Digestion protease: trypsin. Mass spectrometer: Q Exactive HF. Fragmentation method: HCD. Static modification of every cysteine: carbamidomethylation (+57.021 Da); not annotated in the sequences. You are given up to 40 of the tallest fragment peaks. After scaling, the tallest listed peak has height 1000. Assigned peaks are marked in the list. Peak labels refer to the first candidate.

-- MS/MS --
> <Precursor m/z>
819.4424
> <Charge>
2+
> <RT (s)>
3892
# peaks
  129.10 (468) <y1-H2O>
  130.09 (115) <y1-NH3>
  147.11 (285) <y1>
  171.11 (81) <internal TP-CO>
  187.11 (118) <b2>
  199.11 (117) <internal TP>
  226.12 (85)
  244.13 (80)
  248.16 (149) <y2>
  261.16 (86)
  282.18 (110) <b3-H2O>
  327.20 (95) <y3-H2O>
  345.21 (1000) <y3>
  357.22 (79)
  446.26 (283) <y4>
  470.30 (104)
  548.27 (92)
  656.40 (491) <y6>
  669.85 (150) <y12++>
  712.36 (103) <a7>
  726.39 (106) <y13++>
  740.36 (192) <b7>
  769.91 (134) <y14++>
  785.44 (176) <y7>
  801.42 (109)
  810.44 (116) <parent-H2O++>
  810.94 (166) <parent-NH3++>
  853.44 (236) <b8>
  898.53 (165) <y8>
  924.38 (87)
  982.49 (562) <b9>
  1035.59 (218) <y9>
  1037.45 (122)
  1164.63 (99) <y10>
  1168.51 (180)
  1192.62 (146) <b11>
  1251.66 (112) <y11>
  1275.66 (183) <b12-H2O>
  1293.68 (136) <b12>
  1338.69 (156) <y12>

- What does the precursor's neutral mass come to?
  Neutral mass: 1636.870 Da; formula: (m/z − 1.00728) × 2.

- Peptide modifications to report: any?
  No.

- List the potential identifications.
  VSISSEHLEPITPTK
Confidence: confident, 99%
Alternative assignments: none found